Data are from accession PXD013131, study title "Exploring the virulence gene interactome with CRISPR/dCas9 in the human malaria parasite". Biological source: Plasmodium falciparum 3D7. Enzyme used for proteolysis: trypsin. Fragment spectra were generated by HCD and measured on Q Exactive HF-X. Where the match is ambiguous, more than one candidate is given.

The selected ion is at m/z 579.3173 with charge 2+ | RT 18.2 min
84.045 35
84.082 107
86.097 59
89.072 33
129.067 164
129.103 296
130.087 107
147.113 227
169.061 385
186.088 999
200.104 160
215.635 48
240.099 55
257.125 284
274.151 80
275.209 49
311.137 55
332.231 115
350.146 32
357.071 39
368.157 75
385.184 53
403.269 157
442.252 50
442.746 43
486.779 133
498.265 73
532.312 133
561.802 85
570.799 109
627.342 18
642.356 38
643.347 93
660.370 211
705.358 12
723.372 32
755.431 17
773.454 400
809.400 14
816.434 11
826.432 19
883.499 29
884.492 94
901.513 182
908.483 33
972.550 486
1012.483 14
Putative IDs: {"GQAQLQEAGKK": 0.99}
Modifications: none
Precursor error: +0.0 ppm
Matched intensity: 89%
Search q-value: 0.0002
From protein: Knob-associated histidine-rich protein (PF3D7_0202000, Q9TY99)
Species: Plasmodium falciparum
Precursor neutral mass: 1156.620 Da
Order taken from the database: G1-Q2
Matched peaks:
147.113: y1 +K
275.209: y2 +K
332.231: y3 +G
403.269: y4 +A
532.312: y5 +E
660.370: y6 +Q
773.454: y7 +L
901.513: y8 +Q
972.550: y9 +A
486.779: y9++
186.088: b2 +GQ
257.125: b3 +A
385.184: b4 +Q
498.265: b5 +L
129.103: y1-H2O
130.087: y1-NH3
642.356: y6-H2O
643.347: y6-NH3
883.499: y8-H2O
884.492: y8-NH3
442.252: y8-H2O++
442.746: y8-NH3++
169.061: b2-NH3
240.099: b3-NH3
368.157: b4-NH3
129.067: internal-AG
200.104: internal-QA
84.045: Imm-E-H2O
84.082: Imm-K-NH3
86.097: Imm-L/I